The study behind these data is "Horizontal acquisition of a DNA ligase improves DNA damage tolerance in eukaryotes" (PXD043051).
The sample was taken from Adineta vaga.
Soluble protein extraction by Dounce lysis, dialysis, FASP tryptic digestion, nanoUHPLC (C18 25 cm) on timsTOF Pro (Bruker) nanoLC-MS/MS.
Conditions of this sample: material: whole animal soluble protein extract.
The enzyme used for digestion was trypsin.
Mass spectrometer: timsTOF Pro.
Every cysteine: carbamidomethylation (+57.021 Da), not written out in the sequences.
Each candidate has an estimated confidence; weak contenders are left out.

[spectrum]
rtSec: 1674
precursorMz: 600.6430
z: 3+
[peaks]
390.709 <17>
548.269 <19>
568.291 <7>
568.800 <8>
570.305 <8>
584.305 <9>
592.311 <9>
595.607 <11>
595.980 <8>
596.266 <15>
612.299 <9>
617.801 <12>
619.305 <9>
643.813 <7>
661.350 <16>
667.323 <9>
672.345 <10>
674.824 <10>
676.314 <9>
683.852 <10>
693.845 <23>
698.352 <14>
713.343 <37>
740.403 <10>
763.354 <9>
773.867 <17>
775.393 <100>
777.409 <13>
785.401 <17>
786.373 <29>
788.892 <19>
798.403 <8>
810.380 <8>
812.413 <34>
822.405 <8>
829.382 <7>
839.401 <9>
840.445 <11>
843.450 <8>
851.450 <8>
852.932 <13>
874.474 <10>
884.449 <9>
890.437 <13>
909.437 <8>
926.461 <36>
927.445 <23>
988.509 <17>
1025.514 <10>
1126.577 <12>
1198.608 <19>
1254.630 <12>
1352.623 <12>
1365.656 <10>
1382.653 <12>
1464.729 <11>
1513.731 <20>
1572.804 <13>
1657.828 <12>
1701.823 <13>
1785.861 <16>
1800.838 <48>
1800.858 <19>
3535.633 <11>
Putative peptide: VEGKPSDVNVNINESAK
Confidence: very strong, 99%
Modified residues: none | Elemental formula: C75H126N22O29 | Theoretical neutral mass: 1798.9061 Da | Error: +0.6 ppm | Intensity explained: 35%
Interpreted peaks: 548.27 y(5) | 612.30 internal PSDVNV | 661.35 y(6) | 683.85 b(13)^2 | 693.85 y(13)^2 | 713.34 b(7) | 775.39 y(7) | 777.41 y(15)-18^2 | 812.41 b(8) | 874.47 y(8) | 909.44 b(9)-17 | 926.46 b(9) | 988.51 y(9) | 1025.51 b(10)